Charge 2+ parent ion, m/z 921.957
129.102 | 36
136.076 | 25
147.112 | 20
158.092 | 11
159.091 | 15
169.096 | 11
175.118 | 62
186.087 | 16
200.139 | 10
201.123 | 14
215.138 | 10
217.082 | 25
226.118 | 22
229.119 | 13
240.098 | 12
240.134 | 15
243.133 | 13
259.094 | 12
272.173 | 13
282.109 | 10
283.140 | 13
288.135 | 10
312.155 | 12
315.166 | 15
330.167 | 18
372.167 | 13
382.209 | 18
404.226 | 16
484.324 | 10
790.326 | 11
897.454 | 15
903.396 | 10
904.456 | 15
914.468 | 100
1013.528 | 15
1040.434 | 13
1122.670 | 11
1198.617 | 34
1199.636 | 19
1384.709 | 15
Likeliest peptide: TDLEWGQVPQGVEQTR
Confidence in the match: 99%
Could also be: none close
Mods: none
Bond coverage: 8 of 15
Protein: Deleted in lung and esophageal cancer protein 1 Ig-like domain-containing protein (CHLRE_06g296850v5, A0A2K3DQM4)
Protein positions: 1615-1630
Taxon: Chlamydomonas reinhardtii
Stretches of unproven order: T1-D2, G6-Q7, P9-E13, Q14-T15
Peaks accounted for: 175.118 is y1; 404.226 is y3; 914.468 is y8; 1013.528 is y9; 1198.617 is y11; 1384.709 is y12; 217.082 is b2; 330.167 is b3; 158.092 is y1-NH3; 312.155 is b3-H2O; 186.087 is internal-GQ; 201.123 is internal-DL-CO; 215.138 is internal-LE-CO; 226.118 is internal-PQ; 229.119 is internal-DL; 243.133 is internal-LE; 283.140 is internal-PQG; 372.167 is internal-WGQ; 382.209 is internal-GQVP; 159.091 is W immonium

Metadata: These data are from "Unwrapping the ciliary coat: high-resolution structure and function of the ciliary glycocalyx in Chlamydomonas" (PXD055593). organism=Chlamydomonas reinhardtii. Conditions of this sample: strain: M32; genotype: wild type; material: isolated cilia. Protease for the digest: trypsin. The instrument was Q Exactive HF, and the fragmentation method was HCD.